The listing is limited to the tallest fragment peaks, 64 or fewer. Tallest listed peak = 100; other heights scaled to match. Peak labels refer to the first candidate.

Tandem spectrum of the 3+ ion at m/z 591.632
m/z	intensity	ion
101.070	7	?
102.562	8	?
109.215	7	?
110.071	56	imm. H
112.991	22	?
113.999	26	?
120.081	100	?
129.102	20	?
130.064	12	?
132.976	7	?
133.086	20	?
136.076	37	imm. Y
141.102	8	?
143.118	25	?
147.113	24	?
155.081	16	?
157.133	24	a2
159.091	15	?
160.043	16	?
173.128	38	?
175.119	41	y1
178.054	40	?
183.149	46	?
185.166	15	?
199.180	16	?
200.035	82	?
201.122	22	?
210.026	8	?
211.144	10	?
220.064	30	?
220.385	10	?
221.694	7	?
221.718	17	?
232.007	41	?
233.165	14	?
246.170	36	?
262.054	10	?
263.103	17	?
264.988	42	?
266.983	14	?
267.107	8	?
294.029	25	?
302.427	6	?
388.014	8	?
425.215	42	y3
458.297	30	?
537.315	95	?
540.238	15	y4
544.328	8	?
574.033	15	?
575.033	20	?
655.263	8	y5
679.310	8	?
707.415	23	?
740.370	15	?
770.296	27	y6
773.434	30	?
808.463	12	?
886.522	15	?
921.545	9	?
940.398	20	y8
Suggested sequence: LALEHGLVGLDDDYSR (90%)

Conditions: Enzyme used for proteolysis: trypsin. Data acquired on Orbitrap Fusion. The software merged each recognised isotope cluster into one peak at charge 1.